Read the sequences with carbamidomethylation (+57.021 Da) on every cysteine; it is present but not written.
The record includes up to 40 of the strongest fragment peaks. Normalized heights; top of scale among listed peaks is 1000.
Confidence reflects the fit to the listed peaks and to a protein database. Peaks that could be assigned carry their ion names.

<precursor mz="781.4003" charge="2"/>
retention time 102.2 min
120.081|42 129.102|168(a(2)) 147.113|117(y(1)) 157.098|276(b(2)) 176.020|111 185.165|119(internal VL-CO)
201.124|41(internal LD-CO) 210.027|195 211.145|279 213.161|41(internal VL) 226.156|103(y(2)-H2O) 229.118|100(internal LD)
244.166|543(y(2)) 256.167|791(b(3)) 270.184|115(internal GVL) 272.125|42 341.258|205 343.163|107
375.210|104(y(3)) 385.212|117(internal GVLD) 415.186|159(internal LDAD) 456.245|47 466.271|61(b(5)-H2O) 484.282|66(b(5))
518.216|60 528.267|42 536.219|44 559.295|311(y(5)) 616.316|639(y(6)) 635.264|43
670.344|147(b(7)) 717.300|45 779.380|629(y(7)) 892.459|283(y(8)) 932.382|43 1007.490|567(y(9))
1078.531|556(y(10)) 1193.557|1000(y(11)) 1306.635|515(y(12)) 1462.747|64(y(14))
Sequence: VGVLDADIYGPSMPK
Posterior probability: 99%
Molecular formula: C70H112N16O22S | Theoretical neutral mass: 1560.7858 Da | Share of listed intensity explained: 85% | Backbone bonds with an ion: 13 of 14 | Observed mass: 1560.786 Da | Order taken from the database: P11-S12

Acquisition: Cleaved with trypsin. The peptides were measured on Q Exactive.